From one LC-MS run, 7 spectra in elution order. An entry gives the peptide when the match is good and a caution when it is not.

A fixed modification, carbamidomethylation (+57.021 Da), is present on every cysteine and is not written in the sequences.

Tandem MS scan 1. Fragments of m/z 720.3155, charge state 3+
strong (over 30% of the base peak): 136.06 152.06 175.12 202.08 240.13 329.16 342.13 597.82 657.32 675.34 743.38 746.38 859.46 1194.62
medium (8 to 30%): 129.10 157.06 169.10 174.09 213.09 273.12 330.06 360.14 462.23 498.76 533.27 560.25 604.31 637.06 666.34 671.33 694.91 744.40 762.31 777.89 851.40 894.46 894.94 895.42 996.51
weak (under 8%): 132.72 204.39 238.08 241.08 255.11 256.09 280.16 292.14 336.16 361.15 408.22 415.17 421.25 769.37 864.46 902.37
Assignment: NSASM[Oxidation]S[Phospho]PGHPTHLAAAASAER - confident, 99%
Chemical formula: C84H136N29O34PS
Peak identities: y8 = 746.38; y15++ = 743.38; y12 = 1194.62; b2 = 202.08; y1 = 175.12; y7 = 675.34; y12++ = 597.82; y9 = 859.46; y5 = 533.27; y17-H3PO4++ = 851.40; y6 = 604.31; y10++ = 498.76; y13++ = 666.34; y16-H3PO4++ = 777.89; y10 = 996.51; y4 = 462.23; b3 = 273.12; a2 = 174.09; b3-NH3 = 256.09; b3-H2O = 255.11; int HPT = 336.16

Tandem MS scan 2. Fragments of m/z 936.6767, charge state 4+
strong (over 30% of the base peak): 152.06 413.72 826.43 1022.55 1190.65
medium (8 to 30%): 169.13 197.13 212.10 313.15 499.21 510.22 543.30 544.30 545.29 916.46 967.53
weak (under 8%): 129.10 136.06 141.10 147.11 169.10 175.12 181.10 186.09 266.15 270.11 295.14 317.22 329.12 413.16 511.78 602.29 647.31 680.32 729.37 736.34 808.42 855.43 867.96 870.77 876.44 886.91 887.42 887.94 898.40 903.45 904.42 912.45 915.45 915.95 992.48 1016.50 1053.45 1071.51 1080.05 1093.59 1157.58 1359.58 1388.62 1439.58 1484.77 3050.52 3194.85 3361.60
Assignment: MSQPGS[Phospho]PSPKTPTPSTPGDTQPNT[Phospho]PAPVPPAEDGIK at M+2 - unlikely, 10% / MSQPGSPS[Phospho]PKTPTPSTPGDTQPNT[Phospho]PAPVPPAEDGIK at M+2 - unlikely, 10% / MSQPGS[Phospho]PS[Phospho]PKTPTPSTPGDTQPNTPAPVPPAEDGIK at M+2 - unlikely, 5%
Positional isomers that this scan does not fully resolve.
Peak identities for the leading candidate: y8 = 826.43; y8++ = 413.72; y10 = 1022.55; y12 = 1190.65; int PN = 212.10; int SQP = 313.15; int PV-CO = 169.13; int PGDTQ = 499.21; int PPAED = 510.22; int PV = 197.13; y7 = 729.37; int PA = 169.10; y10++ = 511.78; int SQP-H2O = 295.14; y8-H2O = 808.42; int PAP = 266.15; b3-H2O = 329.12; y3 = 317.22; y1-H2O = 129.10; y11 = 1093.59; int PA-CO = 141.10; y1 = 147.11; int PAED = 413.16; int PGD = 270.11; y15-H3PO4 = 1484.77

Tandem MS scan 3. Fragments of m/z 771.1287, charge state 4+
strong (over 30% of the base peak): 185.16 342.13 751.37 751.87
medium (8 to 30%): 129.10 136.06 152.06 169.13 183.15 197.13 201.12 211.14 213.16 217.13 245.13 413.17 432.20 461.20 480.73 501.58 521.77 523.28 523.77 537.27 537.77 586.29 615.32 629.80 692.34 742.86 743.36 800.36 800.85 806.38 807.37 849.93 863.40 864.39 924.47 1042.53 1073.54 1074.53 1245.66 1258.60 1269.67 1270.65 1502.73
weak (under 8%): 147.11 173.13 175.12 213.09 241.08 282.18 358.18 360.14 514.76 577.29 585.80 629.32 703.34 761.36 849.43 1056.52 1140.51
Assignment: not identified

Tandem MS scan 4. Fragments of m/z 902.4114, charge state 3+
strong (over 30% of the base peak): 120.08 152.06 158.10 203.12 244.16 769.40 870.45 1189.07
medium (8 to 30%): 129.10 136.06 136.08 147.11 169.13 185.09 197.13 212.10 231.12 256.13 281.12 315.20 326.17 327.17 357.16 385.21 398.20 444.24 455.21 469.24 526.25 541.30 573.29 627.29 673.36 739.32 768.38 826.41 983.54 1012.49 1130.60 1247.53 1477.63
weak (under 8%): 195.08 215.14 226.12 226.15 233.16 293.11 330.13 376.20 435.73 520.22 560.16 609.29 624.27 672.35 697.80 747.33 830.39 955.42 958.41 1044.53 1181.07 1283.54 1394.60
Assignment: MVGS[Phospho]YGPRPEEYEFLTPVEEAPK - confident, 99%
Chemical formula: C119H178N27O41PS
Peak identities: y7 = 769.40; a2 = 203.12; y8 = 870.45; y2 = 244.16; immonium F = 120.08; y21-H3PO4++ = 1189.07; b2 = 231.12; int PVEEA = 526.25; y3 = 315.20; int PV-CO = 169.13; y7++ = 385.21; immonium Y = 136.08; int PVE = 326.17; b13-H3PO4 = 1477.63; y10 = 1130.60; int PVEE = 455.21; b13-H3PO4++ = 739.32; y4 = 444.24; y9 = 983.54; y5 = 573.29; y1-H2O = 129.10; b4-H3PO4 = 357.16; int PV = 197.13; y1 = 147.11; y2-H2O = 226.15; b8-H3PO4 = 830.39; y18++ = 1044.53; int EY = 293.11; int LT = 215.14; int EEA = 330.13; y8++ = 435.73; y7-H2O++ = 376.20; y6 = 672.35; b5-H3PO4 = 520.22

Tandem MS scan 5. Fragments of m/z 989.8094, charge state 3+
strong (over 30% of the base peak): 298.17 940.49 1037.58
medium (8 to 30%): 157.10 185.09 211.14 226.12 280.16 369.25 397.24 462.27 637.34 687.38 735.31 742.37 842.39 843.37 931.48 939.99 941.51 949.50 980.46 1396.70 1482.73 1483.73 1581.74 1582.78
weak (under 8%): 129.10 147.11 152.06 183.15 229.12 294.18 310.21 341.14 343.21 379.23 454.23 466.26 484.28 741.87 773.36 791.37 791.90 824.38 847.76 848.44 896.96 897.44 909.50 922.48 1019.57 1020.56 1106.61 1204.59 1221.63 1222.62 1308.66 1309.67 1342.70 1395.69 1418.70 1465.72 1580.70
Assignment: IDVPQDLEDDLTATPLSHATVPQS[Phospho]PAR at M+1 - possible, 50%
Peak identities: y6-H3PO4 = 637.34; y6 = 735.31; y3 = 343.21; b2 = 229.12; y18-H3PO4++ = 922.48; y23-H3PO4++ = 1222.62; y13-H3PO4 = 1342.70

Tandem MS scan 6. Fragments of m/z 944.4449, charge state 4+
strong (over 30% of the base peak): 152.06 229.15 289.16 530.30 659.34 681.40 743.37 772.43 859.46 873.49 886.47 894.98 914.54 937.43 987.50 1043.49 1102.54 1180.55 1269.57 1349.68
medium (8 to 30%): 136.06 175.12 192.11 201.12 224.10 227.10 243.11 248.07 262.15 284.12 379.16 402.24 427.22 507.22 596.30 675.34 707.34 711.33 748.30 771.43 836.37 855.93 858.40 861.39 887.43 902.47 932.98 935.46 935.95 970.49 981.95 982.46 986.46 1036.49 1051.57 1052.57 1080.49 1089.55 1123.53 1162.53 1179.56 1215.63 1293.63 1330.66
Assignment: FPGDQVVN[Deamidated]GAGPELSTGPSPGSPT[Phospho]LDIDQSIEQLNR at M+1 - probable, 90%
Chemical formula: C158H250N43O62P
Peak identities: y5 = 659.34; y7 = 859.46; y9 = 1102.54; y6 = 772.43; b11 = 1043.49; b7 = 743.37; b13 = 1269.57; y2 = 289.16; y4 = 530.30; y8 = 987.50; y11 = 1330.66; b10 = 986.46; y17++ isotope = 982.46; y10 = 1215.63; y15-H3PO4++ = 855.93; int GPE = 284.12; y1 = 175.12; y3 = 402.24; int PELS = 427.22; y17++ = 981.95; y8-NH3 = 970.49; b8 = 858.40; y17-H3PO4++ = 932.98; y14++ = 861.39

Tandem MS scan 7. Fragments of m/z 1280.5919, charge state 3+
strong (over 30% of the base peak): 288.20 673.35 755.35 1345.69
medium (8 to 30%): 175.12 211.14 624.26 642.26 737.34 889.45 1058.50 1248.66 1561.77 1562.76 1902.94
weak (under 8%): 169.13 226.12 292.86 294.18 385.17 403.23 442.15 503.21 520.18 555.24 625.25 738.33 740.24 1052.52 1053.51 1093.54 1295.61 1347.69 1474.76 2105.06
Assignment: S[Phospho]LSQEDLPSEASASTAGPQPLMSEPPVYCNLVDLR at M+1 - possible, 60% / SLS[Phospho]QEDLPSEASASTAGPQPLMSEPPVYCNLVDLR at M+1 - unlikely, 25%
Positional isomers that this scan does not fully resolve.
Peak identities for the leading candidate: y11 = 1345.69; y11++ = 673.35; y2 = 288.20; b7-H3PO4 = 755.35; y1 = 175.12; y10 = 1248.66; y16 = 1902.94; int LP = 211.14; y7 = 889.45; b6-H3PO4 = 642.26; y13 = 1561.77; int PQ = 226.12; y3 = 403.23; y8 = 1052.52; b6 = 740.24; int PPV = 294.18

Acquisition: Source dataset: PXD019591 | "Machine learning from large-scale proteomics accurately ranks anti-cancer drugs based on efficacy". The sample was obtained from Homo sapiens. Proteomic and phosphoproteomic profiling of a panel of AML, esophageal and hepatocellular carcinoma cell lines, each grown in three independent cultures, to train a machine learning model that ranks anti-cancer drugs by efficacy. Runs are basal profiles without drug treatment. The sample: material: cancer cell line. enzyme=trypsin. Acquisition details: instrument Q Exactive Plus, fragmentation HCD.